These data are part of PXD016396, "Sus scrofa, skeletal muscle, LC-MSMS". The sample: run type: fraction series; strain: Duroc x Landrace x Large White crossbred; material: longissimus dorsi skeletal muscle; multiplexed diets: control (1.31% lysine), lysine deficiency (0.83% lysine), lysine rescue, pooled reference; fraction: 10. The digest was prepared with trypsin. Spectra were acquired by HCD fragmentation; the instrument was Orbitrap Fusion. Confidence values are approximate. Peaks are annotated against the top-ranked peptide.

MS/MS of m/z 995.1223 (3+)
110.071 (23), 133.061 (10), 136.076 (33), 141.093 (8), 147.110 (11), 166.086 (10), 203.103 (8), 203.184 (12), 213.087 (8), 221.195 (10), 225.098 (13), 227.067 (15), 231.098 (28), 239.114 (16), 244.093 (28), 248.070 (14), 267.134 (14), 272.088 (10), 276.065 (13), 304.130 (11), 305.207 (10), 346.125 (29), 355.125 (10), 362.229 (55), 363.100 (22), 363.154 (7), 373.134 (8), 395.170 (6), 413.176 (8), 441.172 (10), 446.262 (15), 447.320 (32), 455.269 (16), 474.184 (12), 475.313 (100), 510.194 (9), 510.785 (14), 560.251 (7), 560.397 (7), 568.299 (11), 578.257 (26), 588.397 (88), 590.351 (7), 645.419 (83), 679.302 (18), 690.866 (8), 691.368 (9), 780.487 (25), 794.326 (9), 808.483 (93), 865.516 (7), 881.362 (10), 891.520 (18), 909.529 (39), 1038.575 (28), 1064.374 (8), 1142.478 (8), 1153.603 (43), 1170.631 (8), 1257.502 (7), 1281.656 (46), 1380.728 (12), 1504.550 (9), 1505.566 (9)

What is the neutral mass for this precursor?
Evaluating 3 × (m/z − 1.00728) gives 2982.345 Da.

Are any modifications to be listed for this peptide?
Yes. Present: an iTRAQ 8-plex tag on the N-terminus and carbamidomethylation on C13.

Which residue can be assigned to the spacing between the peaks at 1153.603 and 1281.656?
They sit 128.053 apart, and that matches glutamine (Q) (residue mass 128.059).

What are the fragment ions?
166.086: y1 +F, 267.134: y2 +T, 578.257: y5 +HSS, 679.302: y6 +T, 794.326: y7 +D, 881.362: y8 +S, 1142.478: y10 +FN, 1257.502: y11 +D, 1504.550: y13 +SC[Carbamidomethyl], 362.229: b1 +[iTRAQ8plex]-G, 475.313: b2 +I, 588.397: b3 +L, 645.419: b4 +G, 808.483: b5 +Y, 909.529: b6 +T, 1038.575: b7 +E, 1153.603: b8 +D, 1281.656: b9 +Q, 1380.728: b10 +V, 560.251: y5-18, 891.520: b6-18, 447.320: a2, 560.397: a3, 780.487: a5, 203.103: int(TE-28), 213.087: int(TE-18), 225.098: int(HS), 231.098: int(TE), 239.114: int(TH), 244.093: int(DQ), 248.070: int(SC[Carbamidomethyl]), 276.065: int(C[Carbamidomethyl]D), 346.125: int(TED), 355.125: int(EDQ-18), 373.134: int(EDQ), 413.176: int(THSS), 441.172: int(SDTH), 474.184: int(TEDQ), 110.071: immonium H, 136.076: immonium Y, 1505.566: y13 13C

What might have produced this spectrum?
[iTRAQ8plex]-GILGYTEDQVVSC[Carbamidomethyl]DFNSDTHSSTF
P(correct): 0.99

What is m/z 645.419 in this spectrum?
It is b4 at m/z 645.419: the first 4 residues (GILG), charge 1+.

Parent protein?
Glyceraldehyde-3-phosphate dehydrogenase (GAPDH, P00355), residues 270 to 293 (shared; other genes: 2).